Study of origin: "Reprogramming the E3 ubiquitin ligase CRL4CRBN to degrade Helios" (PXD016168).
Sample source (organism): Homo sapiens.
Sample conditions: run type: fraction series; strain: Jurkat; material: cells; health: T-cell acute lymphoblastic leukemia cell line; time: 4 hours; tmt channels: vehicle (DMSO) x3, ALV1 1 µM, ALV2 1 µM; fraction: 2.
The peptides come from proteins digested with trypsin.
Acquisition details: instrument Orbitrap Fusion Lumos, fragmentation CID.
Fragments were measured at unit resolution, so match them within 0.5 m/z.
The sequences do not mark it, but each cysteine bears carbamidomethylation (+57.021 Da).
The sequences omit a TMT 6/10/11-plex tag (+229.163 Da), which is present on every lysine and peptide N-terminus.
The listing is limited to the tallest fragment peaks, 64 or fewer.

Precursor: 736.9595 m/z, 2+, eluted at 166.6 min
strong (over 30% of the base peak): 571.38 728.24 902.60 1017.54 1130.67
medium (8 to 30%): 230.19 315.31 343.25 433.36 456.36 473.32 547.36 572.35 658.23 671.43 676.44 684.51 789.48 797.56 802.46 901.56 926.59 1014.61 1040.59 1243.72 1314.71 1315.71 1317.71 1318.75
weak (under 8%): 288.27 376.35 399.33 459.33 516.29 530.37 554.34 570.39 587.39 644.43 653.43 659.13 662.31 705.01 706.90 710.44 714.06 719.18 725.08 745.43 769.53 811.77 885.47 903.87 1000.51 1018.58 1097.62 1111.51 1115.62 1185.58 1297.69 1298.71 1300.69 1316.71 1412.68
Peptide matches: {"IIDLLENGK": 0.99}
Chemical formula: C61[13C]8H119N13[15N]2O19
Calculated mass: 1471.9016 Da
Precursor error: +1.9 ppm
Backbone bonds with an ion: 8 of 8
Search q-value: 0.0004
Source protein: Glucose 1,6-bisphosphate synthase (PGM2L1, Q6PCE3)
Protein positions: 419-427
Measured neutral mass: 1471.904 Da
Stretches of unproven order: none
Peak assignments: 315.31 -> a1; 343.25 -> b1; 376.35 -> y1; 433.36 -> y2; 456.36 -> b2; 530.37 -> y3-17; 547.36 -> y3; 554.34 -> b3-17; 571.38 -> b3; 572.35 -> b3+i; 676.44 -> y4; 684.51 -> b4; 728.24 -> precursor-18(2+); 769.53 -> a5; 789.48 -> y5; 797.56 -> b5; 885.47 -> y6-17; 902.60 -> y6; 926.59 -> b6; 1000.51 -> y7-17; 1017.54 -> y7; 1018.58 -> y7+i; 1040.59 -> b7; 1097.62 -> b8; 1130.67 -> y8